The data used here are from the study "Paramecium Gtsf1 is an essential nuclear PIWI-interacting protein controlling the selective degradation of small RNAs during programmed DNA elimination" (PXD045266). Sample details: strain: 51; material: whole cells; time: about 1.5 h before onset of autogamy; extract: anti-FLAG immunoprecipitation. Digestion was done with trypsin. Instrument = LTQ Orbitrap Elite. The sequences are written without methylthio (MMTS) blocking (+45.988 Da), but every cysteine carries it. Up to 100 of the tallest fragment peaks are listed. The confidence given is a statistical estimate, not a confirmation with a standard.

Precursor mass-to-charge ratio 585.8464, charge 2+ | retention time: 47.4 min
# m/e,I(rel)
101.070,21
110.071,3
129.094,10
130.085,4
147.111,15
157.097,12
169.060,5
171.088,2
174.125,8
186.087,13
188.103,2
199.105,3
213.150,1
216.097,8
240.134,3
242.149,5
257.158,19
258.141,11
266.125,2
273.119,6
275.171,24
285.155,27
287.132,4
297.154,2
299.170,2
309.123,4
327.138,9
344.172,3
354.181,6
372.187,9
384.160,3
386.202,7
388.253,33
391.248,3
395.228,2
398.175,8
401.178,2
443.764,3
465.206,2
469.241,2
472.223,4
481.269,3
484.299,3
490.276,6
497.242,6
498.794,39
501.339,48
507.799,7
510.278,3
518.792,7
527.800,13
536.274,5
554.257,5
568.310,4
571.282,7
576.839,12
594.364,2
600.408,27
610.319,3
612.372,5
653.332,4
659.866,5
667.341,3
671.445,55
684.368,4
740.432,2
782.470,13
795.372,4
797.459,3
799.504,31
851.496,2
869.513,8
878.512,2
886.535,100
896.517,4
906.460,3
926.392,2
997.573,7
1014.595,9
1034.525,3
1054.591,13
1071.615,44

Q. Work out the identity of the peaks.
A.
y8+	886.54
y6+	671.45
y4+	501.34
y10+	1071.62
y9-H2O++	498.79
y3+	388.25
y7+	799.50
y5+	600.41
b3+	285.16
y2+	275.17
immonium Q	101.07
a3+	257.16
y1+	147.11
y10-NH3+	1054.59
y10-NH3++	527.80
internal GQ	186.09
y7-NH3+	782.47
b2+	157.10
precursor-H2O++	576.84
y2-NH3+	258.14
y9+	1014.60
b4+	372.19
y8-NH3+	869.51
internal QS	216.10
internal SQAV	386.20
b6+	571.28
y9-NH3+	997.57
y9++	507.80
b4-H2O+	354.18
internal GQS	273.12
internal LQ	242.15
b6-NH3+	554.26
internal SQA	287.13
y1-NH3+	130.09
b9+	896.52
y8++	443.76
b9-H2O+	878.51
internal GQSQ	401.18
internal QAV	299.17
internal QS-CO	188.10

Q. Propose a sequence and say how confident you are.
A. VGQSQAVLLQK
Match probability: 99%

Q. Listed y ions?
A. y1, y2, y3, y4, y5, y6, y7, y8, y9 and y10.

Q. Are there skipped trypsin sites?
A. No, none.

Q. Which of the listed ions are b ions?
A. b2, b3, b4, b6 and b9.

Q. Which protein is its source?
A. 60S acidic ribosomal protein P0 (POCTA_138.1.T0320039, A0A8S1TVU4, Paramecium octaurelia), residues 185 to 195 (not unique: other genes encoding it, 11).